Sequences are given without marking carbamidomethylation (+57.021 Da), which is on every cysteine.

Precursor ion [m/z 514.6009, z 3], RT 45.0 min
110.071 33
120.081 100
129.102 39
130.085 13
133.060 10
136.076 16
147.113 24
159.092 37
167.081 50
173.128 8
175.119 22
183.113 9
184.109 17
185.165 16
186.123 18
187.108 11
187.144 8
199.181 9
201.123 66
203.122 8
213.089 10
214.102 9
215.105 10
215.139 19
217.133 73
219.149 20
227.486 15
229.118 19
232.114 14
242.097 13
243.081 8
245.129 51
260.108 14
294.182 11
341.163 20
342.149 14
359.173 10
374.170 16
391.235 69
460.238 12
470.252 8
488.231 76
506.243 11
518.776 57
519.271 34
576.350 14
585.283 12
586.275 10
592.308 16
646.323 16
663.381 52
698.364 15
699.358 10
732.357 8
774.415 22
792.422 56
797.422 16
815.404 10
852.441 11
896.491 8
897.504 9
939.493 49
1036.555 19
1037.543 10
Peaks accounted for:
- 147.113: y1 +K
- 294.182: y2 +F
- 391.235: y3 +P
- 576.350: y5 +GK
- 663.381: y6 +S
- 792.422: y7 +E
- 939.493: y8 +F
- 470.252: y8++
- 1036.555: y9 +P
- 518.776: y9++
- 592.308: y10++ +F
- 260.108: b2 +QM
- 359.173: b3 +V
- 506.243: b4 +F
- 129.102: y1-H2O
- 130.085: y1-NH3
- 774.415: y7-H2O
- 698.364: y12-H2O++
- 242.097: b2-H2O
- 243.081: b2-NH3
- 341.163: b3-H2O
- 342.149: b3-NH3
- 488.231: b4-H2O
- 585.283: b5-H2O
- 586.275: b5-NH3
- 732.357: b6-H2O
- 232.114: a2
- 186.123: internal GK
- 217.133: internal FP-CO
- 245.129: internal FP
- 374.170: internal PFE
- 646.323: internal PFESGK
- 120.081: immonium F
Putative peptide: QMVFPFESGKPFK (very strong, 99%)
Modifications: none; Elemental formula: C74H108N16O18S; Calculated mass: 1540.7748 Da; Error: +3.9 ppm; Share of listed intensity explained: 64%; Bonds covered: 10 of 12; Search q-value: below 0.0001; Protein: Galectin (LGALS3, A6QLZ0); Measured neutral mass: 1540.781 Da

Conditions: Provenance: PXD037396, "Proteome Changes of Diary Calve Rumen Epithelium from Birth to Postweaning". Organism(s): Bos taurus. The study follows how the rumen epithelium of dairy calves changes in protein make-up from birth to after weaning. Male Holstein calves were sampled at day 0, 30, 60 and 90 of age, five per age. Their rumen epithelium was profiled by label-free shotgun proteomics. Conditions of this sample: strain: Holstein; material: rumen epithelium. For digestion, trypsin was used. Peptides were fragmented with HCD and the spectra were recorded on Q Exactive HF.